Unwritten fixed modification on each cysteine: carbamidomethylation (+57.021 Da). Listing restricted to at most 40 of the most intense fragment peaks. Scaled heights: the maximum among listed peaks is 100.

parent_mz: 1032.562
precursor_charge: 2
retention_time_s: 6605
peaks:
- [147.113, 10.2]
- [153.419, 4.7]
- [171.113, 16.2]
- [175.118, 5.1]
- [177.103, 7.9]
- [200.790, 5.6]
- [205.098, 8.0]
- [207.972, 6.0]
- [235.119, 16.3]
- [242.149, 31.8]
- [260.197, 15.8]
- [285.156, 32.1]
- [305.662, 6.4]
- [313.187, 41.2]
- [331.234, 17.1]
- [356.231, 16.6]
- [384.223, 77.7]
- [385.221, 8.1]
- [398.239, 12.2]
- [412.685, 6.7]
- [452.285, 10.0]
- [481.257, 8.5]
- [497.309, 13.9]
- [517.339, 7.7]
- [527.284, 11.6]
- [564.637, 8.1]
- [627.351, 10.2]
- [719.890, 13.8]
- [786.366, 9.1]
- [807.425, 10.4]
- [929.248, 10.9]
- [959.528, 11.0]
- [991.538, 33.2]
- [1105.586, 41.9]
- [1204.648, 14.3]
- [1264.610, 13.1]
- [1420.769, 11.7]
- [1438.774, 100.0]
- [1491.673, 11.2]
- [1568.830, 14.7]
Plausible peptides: {"AVAAAIEPHVNPETFSVALK": "99%"}
Intensity explained: 69%; Bond coverage: 13 of 19; Protein match: Glutamine--fructose-6-phosphate aminotransferase [isomerizing] (glmS, A0A1Z3N4T2); Protein positions: 262-281; Taxon: Bdellovibrio bacteriovorus; Precursor neutral mass: 2063.109 Da; Stretches of unproven order: A1-V2, P8-H9, P12-F15, S16-V17
Peak identities:
1438.77  y13
384.22  b5
1105.59  y10
313.19  b4
991.54  y9
242.15  b3
331.23  y3
356.23  a5
235.12  int. PH
171.11  b2
260.20  y2
1204.65  y11
497.31  b6
719.89  y13(2+)
1420.77  y13-H2O
959.53  b10
147.11  y1
517.34  y5

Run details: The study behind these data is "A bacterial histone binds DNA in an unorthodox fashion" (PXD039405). Sample conditions: organism: Bdellovibrio bacteriovorus; material: cells; extract: whole cell extract; method: Q Exactive, HCD, 120 min gradient. The digestion used trypsin. Dissociation method: HCD.